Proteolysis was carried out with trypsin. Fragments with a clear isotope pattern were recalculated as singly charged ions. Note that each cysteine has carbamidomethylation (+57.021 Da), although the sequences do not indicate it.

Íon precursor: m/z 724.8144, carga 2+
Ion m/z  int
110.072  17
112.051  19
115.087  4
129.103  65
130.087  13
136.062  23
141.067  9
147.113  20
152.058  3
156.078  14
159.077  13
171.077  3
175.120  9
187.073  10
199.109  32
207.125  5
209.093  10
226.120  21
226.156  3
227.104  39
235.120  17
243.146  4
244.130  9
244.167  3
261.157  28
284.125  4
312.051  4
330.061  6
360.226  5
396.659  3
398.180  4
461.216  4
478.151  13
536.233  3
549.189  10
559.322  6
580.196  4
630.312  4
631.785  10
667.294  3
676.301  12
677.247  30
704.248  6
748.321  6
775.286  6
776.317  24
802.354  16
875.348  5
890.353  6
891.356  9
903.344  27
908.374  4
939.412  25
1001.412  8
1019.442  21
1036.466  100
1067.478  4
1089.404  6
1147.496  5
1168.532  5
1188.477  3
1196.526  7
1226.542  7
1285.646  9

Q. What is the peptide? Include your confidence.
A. GEPEPHY[+79.9663]AQVNK
Match confidence: almost certain, 99%

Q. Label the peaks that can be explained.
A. 110.072 is immonium H, 129.103 is y1-H2O, 130.087 is y1-NH3, 147.113 is y1, 159.077 is a2, 187.073 is b2, 243.146 is y2-H2O, 244.130 is y2-NH3, 261.157 is y2, 284.125 is b3, 360.226 is y3, 461.216 is internal PEPH, 478.151 is internal PHY[+79.9663], 549.189 is internal PHY[+79.9663]A, 559.322 is y5, 580.196 is internal HY[+79.9663]AQ, 631.785 is y10++, 677.247 is internal PHY[+79.9663]AQ, 704.248 is internal PEPHY[+79.9663], 775.286 is internal PEPHY[+79.9663]A, 776.317 is internal PHY[+79.9663]AQV, 802.354 is y6, 939.412 is y7, 1019.442 is y8-NH3, 1036.466 is y8, 1089.404 is b9, 1147.496 is y9-H2O, 1188.477 is b10

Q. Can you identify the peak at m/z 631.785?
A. At m/z 631.785: y10++, corresponding to the last 10 residues (PEPHYAQVNK), charge 2+.

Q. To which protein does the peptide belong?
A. Tight junction protein ZO-1-like (A0A913X555), residues 150 to 161.